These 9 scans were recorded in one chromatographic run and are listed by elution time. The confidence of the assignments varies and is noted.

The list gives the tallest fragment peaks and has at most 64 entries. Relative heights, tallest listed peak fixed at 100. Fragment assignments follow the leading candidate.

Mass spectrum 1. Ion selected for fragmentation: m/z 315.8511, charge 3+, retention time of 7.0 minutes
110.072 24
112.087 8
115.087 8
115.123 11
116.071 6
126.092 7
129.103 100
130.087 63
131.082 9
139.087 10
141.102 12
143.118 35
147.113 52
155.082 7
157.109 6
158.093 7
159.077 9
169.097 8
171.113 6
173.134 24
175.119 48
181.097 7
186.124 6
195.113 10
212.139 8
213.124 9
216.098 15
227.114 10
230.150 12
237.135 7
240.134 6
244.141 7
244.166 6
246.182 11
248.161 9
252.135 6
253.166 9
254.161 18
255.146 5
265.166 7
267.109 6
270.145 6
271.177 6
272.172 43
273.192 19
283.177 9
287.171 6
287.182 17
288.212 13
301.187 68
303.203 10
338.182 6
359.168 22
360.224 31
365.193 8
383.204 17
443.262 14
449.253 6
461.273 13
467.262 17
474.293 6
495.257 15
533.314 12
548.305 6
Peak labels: 147.113 is y1 +K; 246.182 is y2 +V; 303.203 is y3 +G; 360.224 is y4 +G; 461.273 is y5 +T; 548.305 is y6 +S; 230.150 is b2 +K[Methyl]S; 301.187 is b3 +A; 129.103 is y1-H2O; 130.087 is y1-NH3; 443.262 is y5-H2O; 212.139 is b2-H2O; 213.124 is b2-NH3; 283.177 is b3-H2O; 467.262 is b5-H2O; 115.123 is a1; 273.192 is a3; 216.098 is internal-TGG
Candidate: K[Methyl]SAPSTGGVK
Conf.: 90%
Calculated mass: 944.5291 Da | Intensity explained: 46%

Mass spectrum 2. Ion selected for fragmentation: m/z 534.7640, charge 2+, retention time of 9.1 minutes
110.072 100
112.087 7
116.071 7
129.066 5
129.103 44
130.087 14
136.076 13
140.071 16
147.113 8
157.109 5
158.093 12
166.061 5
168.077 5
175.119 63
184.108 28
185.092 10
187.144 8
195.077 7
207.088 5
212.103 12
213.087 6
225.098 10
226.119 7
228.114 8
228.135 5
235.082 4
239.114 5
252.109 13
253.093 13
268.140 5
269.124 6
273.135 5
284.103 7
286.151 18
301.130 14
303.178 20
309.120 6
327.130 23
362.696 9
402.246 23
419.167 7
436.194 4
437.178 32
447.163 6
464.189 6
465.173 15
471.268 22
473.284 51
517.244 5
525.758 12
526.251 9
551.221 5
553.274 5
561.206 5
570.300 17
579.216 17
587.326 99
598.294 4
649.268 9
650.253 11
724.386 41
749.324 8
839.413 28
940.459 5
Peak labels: 175.119 is y1 +R; 303.178 is y2 +Q; 402.246 is y3 +V; 473.284 is y4 +A; 587.326 is y5 +N; 724.386 is y6 +H; 362.696 is y6++; 839.413 is y7 +D; 940.459 is y8 +T; 157.109 is y1-H2O; 158.093 is y1-NH3; 286.151 is y2-NH3; 570.300 is y5-NH3; 212.103 is b2-H2O; 213.087 is b2-NH3; 327.130 is b3-H2O; 464.189 is b4-H2O; 465.173 is b4-NH3; 579.216 is b5-NH3; 649.268 is b6-H2O; 650.253 is b6-NH3; 749.324 is b7-NH3; 525.758 is p-H2O++; 526.251 is p-NH3++; 225.098 is internal-DH-CO; 228.135 is internal-VQ; 252.109 is internal-HN; 253.093 is internal-DH; 110.072 is imm H; 112.087 is imm R-NH3
Candidate: QTDHNAVQR
Conf.: 99%
Calculated mass: 1067.5108 Da | Intensity explained: 66% | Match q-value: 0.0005

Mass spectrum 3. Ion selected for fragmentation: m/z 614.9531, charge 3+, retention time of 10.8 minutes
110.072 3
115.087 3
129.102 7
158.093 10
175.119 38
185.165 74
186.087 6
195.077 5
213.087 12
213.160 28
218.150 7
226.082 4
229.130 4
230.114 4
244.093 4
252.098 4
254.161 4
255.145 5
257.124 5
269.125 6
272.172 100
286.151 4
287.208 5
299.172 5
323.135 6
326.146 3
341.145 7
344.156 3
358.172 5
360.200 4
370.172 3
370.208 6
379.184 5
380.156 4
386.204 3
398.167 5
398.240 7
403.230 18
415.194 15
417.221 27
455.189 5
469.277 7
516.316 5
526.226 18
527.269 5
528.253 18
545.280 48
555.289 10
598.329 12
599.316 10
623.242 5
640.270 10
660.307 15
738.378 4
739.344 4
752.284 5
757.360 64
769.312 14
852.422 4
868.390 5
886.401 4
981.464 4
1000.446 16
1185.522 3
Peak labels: 175.119 is y1 +R; 360.200 is y3 +GQ; 417.221 is y4 +G; 545.280 is y5 +Q; 660.307 is y6 +D; 757.360 is y7 +P; 379.184 is y7++; 886.401 is y8 +E; 1000.446 is y9 +N; 1185.522 is y11 +GQ; 398.240 is b4; 158.093 is y1-NH3; 286.151 is y2-NH3; 528.253 is y5-NH3; 739.344 is y7-H2O; 868.390 is y8-H2O; 323.135 is internal-NEP-H2O; 341.145 is internal-NEP; 398.167 is internal-PDQG; 455.189 is internal-PDQGG
Candidate: [Carbamidomethyl]-LVAGEMGQNEPDQGGQR
Conf.: 20%
Close rivals: LVAGE[Carbamidomethyl]MGQNEPDQGGQR (confidence 10%); LVAGEM[Carbamidomethyl]GQNEPDQGGQR (confidence 10%); other (confidence 60%)
The peaks do not settle the modification site.

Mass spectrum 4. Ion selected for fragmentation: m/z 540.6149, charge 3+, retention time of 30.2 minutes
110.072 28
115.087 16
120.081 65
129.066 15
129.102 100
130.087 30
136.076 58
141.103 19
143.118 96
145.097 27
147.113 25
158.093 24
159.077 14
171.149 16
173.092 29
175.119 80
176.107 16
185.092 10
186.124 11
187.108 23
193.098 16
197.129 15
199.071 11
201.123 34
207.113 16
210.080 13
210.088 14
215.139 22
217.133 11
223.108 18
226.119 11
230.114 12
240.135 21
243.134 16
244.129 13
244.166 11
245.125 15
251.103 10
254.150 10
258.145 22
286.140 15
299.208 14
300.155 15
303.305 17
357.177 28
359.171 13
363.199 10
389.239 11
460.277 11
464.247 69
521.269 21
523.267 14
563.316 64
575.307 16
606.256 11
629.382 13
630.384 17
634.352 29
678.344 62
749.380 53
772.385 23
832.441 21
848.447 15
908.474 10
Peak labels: 175.119 is y1 +R; 363.199 is y3 +TS; 464.247 is y4 +T; 563.316 is y5 +V; 678.344 is y6 +D; 749.380 is y7 +A; 848.447 is y8 +V; 299.208 is b2 +LK[Carbamidomethyl]; 772.385 is b6; 158.093 is y1-NH3; 245.125 is y2-NH3; 141.103 is b2-H2O++; 286.140 is internal-VAD
Candidate: LK[Carbamidomethyl]EDTQVADVTTSR
Conf.: 50%
Close rivals: [Carbamidomethyl]-LKEDTQVADVTTSR (confidence 20%); other (confidence 30%)
The peaks do not settle the modification site.

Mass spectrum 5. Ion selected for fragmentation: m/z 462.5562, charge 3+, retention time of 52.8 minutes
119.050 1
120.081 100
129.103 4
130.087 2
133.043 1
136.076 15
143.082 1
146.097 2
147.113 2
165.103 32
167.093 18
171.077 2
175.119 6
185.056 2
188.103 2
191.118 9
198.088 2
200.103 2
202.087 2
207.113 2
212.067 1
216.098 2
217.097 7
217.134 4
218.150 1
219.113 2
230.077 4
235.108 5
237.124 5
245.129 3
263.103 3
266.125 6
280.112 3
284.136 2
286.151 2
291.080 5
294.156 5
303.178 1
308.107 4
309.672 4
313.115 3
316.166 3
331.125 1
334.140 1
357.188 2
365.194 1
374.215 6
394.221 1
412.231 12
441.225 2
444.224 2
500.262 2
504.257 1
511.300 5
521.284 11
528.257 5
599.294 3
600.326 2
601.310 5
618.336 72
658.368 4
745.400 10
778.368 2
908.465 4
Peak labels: 147.113 is y1 +K; 218.150 is y2 +A; 412.231 is y3 +H[Carbamidomethyl]; 511.300 is y4 +V; 658.368 is y5 +F; 745.400 is y6 +S; 908.465 is y7 +Y; 263.103 is b2 +FD; 129.103 is y1-H2O; 130.087 is y1-NH3; 394.221 is y3-H2O; 235.108 is a2; 313.115 is internal-DNT-H2O; 331.125 is internal-DNT; 365.194 is internal-VH[Carbamidomethyl]A; 441.225 is internal-FVH[Carbamidomethyl]; 528.257 is internal-SFVH[Carbamidomethyl]; 120.081 is imm F; 136.076 is imm Y
Candidate: FDNTYSFVH[Carbamidomethyl]AK
Conf.: 75%
Close rivals: other (confidence 25%)

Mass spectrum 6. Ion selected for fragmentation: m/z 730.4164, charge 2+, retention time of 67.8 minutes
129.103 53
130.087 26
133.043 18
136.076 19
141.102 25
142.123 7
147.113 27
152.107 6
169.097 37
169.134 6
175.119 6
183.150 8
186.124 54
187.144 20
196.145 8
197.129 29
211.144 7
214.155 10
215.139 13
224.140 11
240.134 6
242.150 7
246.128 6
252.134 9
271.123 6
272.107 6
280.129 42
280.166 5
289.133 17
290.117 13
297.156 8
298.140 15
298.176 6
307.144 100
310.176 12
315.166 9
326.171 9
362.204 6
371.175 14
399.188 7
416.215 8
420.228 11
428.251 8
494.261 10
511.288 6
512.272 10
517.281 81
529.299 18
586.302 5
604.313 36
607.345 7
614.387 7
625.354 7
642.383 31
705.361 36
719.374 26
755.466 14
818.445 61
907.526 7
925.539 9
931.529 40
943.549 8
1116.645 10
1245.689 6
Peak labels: 147.113 is y1 +K; 307.144 is y2 +C[Carbamidomethyl]; 420.228 is y3 +L; 517.281 is y4 +P; 604.313 is y5 +S; 705.361 is y6 +T; 818.445 is y7 +L; 931.529 is y8 +I; 1116.645 is y9 +K[Carbamidomethyl]; 1245.689 is y10 +E; 215.139 is b2 +LT; 529.299 is b4 +EK[Carbamidomethyl]; 642.383 is b5 +I; 755.466 is b6 +L; 943.549 is b8 +TS; 129.103 is y1-H2O; 130.087 is y1-NH3; 289.133 is y2-H2O; 290.117 is y2-NH3; 586.302 is y5-H2O; 197.129 is b2-H2O; 326.171 is b3-H2O; 511.288 is b4-H2O; 512.272 is b4-NH3; 625.354 is b5-NH3; 925.539 is b8-H2O; 187.144 is a2; 614.387 is a5; 183.150 is internal-PL-CO; 211.144 is internal-PL; 280.166 is internal-SPL-H2O; 297.156 is internal-EK[Carbamidomethyl]-H2O; 298.176 is internal-SPL; 315.166 is internal-EK[Carbamidomethyl]; 371.175 is internal-PLC[Carbamidomethyl]; 416.215 is internal-TEK[Carbamidomethyl]; 428.251 is internal-EK[Carbamidomethyl]I; 133.043 is imm C(cam)
Candidate: LTEK[Carbamidomethyl]ILTSPLC[Carbamidomethyl]K
Conf.: 75%
Close rivals: other (confidence 25%)

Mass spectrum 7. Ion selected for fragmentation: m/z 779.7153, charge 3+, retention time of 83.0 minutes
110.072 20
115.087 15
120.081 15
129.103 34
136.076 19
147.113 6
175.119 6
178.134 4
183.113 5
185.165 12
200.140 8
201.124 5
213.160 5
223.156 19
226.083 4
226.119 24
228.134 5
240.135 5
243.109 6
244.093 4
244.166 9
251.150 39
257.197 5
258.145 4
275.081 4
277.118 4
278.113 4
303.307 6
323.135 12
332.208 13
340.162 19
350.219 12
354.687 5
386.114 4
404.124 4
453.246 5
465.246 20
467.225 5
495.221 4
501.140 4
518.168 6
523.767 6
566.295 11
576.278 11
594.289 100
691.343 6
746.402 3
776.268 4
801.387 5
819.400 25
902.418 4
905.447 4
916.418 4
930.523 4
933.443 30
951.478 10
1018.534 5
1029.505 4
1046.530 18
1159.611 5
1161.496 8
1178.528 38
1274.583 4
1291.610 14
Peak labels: 147.113 is y1 +K; 258.145 is y2 +E[Dehydrated]; 1178.528 is y9; 1291.610 is y10 +I; 251.150 is b2 +HL; 350.219 is b3 +V; 465.246 is b4 +D; 594.289 is b5 +E; 691.343 is b6 +P; 819.400 is b7 +Q; 933.443 is b8 +N; 467.225 is b8++; 1046.530 is b9 +L; 523.767 is b9++; 1159.611 is b10 +I; 129.103 is y1-H2O; 240.135 is y2-H2O; 1161.496 is y9-NH3; 1274.583 is y10-NH3; 332.208 is b3-H2O; 576.278 is b5-H2O; 801.387 is b7-H2O; 916.418 is b8-NH3; 1029.505 is b9-NH3; 223.156 is a2; 566.295 is a5; 905.447 is a8; 1018.534 is a9; 185.165 is internal-LV-CO; 200.140 is internal-NL-CO; 213.160 is internal-LV; 226.119 is internal-PQ; 228.134 is internal-NL; 243.109 is internal-QN; 244.093 is internal-DQ; 275.081 is internal-NC[Carbamidomethyl]; 340.162 is internal-PQN; 404.124 is internal-C[Carbamidomethyl]DQ; 453.246 is internal-PQNL; 518.168 is internal-QNC[Carbamidomethyl]D; 110.072 is imm H; 120.081 is imm F
Candidate: HLVDEPQNLIKQNC[Carbamidomethyl]DQFE[Dehydrated]K
Conf.: 80%
Close rivals: HLVDEPQNLIKQNC[Carbamidomethyl]D[Dehydrated]QFEK (confidence 5%)
The peaks do not settle the modification site.

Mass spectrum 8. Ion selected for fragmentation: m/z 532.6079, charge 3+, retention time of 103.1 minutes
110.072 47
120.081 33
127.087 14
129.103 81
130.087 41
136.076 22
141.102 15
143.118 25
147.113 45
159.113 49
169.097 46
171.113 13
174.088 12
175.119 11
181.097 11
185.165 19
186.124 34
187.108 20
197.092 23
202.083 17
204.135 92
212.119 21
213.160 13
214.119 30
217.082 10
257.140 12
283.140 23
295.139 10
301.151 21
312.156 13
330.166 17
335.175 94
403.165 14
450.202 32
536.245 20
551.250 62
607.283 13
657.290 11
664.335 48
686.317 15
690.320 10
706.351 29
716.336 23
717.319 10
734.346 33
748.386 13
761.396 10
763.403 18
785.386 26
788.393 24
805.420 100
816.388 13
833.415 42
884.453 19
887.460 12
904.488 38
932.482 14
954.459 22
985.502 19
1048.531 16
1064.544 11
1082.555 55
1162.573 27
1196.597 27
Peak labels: none
Candidate: unknown

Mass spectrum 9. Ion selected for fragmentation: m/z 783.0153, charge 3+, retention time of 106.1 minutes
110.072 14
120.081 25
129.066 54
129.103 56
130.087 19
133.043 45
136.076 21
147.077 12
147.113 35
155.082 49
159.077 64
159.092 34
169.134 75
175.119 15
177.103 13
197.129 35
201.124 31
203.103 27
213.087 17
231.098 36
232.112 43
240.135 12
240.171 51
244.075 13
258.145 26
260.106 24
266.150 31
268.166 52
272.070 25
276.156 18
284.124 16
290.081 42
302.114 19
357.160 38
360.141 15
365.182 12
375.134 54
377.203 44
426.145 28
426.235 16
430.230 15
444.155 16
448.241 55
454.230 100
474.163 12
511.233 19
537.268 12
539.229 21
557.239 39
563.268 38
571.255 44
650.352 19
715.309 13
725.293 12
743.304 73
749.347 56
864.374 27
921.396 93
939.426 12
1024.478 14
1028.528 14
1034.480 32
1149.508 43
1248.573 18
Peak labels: none
Candidate: unknown

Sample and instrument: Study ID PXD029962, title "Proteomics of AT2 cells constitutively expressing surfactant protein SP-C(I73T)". Source organism: Mus musculus. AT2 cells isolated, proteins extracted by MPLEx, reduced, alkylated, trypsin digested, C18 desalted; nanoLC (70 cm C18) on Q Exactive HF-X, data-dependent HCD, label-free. Conditions of this sample: strain: C57BL/6J; material: isolated lung alveolar type 2 cells; genotype: wild type (WT/CreERT). The protease used was trypsin. Ion dissociation was performed by HCD.